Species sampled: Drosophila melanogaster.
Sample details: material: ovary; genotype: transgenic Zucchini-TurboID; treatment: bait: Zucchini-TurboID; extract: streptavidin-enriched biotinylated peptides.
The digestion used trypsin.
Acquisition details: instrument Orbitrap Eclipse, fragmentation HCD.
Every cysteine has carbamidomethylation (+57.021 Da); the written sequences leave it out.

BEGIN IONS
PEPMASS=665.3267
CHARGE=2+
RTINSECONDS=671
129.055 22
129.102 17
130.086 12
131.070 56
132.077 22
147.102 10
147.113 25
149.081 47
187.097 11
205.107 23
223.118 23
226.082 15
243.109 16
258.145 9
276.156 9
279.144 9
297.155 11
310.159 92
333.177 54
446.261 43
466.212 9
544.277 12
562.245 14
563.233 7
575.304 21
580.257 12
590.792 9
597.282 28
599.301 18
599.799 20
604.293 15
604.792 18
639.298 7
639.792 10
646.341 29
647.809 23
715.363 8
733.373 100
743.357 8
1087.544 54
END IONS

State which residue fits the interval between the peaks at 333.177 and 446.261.
The spacing of 113.084 matches leucine or isoleucine (L/I), whose residue mass is 113.084.

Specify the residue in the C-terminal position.
Lysine [K].

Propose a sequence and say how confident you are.
1) NQK(bio)SAELGEK (strong, 90%)

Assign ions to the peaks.
129.102 -> y1-H2O+; 130.086 -> y1-NH3+; 147.113 -> y1+; 226.082 -> b2-NH3+; 243.109 -> b2+; 258.145 -> y2-H2O+; 276.156 -> y2+; 333.177 -> y3+; 446.261 -> y4+; 544.277 -> y8++; 575.304 -> y5+; 580.257 -> b3-NH3+; 597.282 -> b3+; 599.301 -> y9-H2O++; 599.799 -> y9-NH3++; 646.341 -> y6+; 715.363 -> y7-H2O+; 733.373 -> y7+; 1087.544 -> y8+

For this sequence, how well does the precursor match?
The m/z should be 665.3270 in theory, so the error is -0.5 ppm.

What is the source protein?
RE66761p (Tom70, Q8MT29), residues 74 to 83.

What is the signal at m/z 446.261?
The peak at m/z 446.261 comes from y4+, that is, the last 4 residues (LGEK), charge 1+.